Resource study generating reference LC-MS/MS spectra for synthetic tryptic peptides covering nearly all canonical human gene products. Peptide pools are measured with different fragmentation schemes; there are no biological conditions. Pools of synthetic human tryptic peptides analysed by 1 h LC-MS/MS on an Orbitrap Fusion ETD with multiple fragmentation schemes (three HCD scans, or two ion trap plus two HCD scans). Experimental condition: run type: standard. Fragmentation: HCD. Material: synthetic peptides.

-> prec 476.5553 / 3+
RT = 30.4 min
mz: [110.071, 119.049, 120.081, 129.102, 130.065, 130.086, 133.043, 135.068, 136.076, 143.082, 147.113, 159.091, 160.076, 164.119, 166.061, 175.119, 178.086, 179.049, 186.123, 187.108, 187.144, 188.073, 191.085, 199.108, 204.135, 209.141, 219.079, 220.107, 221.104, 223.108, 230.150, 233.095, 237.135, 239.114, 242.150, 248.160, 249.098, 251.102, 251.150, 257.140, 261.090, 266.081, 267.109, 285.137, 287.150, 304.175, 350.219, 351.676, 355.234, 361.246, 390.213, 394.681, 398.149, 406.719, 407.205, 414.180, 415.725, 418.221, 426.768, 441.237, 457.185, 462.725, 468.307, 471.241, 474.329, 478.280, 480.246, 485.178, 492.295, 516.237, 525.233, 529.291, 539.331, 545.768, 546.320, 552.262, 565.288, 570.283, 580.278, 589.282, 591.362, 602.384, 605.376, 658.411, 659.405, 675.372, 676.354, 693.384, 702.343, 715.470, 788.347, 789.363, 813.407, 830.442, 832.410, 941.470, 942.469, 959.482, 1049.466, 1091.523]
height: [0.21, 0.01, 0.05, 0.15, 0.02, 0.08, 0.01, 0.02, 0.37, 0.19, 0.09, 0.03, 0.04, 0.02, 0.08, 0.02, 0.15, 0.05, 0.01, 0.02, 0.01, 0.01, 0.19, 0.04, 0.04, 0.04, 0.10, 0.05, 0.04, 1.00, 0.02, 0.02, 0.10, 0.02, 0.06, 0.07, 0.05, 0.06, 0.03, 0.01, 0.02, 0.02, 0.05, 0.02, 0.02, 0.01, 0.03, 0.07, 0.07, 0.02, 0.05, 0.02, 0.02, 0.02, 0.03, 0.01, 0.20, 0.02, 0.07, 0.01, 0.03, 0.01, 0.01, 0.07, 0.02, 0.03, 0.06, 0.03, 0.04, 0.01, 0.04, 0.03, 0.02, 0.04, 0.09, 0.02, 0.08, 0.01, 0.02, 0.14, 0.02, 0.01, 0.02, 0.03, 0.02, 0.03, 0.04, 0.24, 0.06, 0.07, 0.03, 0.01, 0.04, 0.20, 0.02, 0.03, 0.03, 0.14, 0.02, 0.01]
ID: SYSMEHFRWGK [very strong]
Chemical formula: C65H90N18O17S
Matched intensity: 64%
Backbone bonds with an ion: 9 of 10
Precursor neutral mass: 1426.644 Da
Residues whose order the peaks leave open: S1-Y2
Peak assignments:
147.113 y1
204.135 y2
390.213 y3
546.320 y4
693.384 y5
830.442 y6
415.725 y6²⁺
959.482 y7
480.246 y7²⁺
545.768 y8²⁺
589.282 y9²⁺
251.102 b2
129.102 y1-H2O
130.086 y1-NH3
186.123 y2-H2O
187.108 y2-NH3
529.291 y4-NH3
676.354 y5-NH3
941.470 y7-H2O
471.241 y7-H2O²⁺
580.278 y9-H2O²⁺
233.095 b2-H2O
223.108 a2
191.085 internal-SM-CO
219.079 internal-SM
239.114 internal-EH-CO
249.098 internal-EH-H2O
257.140 internal-HF-CO
261.090 internal-ME
267.109 internal-EH
285.137 internal-HF
304.175 internal-FR
398.149 internal-MEH
414.180 internal-EHF
441.237 internal-HFR
485.178 internal-SMEH
110.071 immonium H
120.081 immonium F
136.076 immonium Y
159.091 immonium W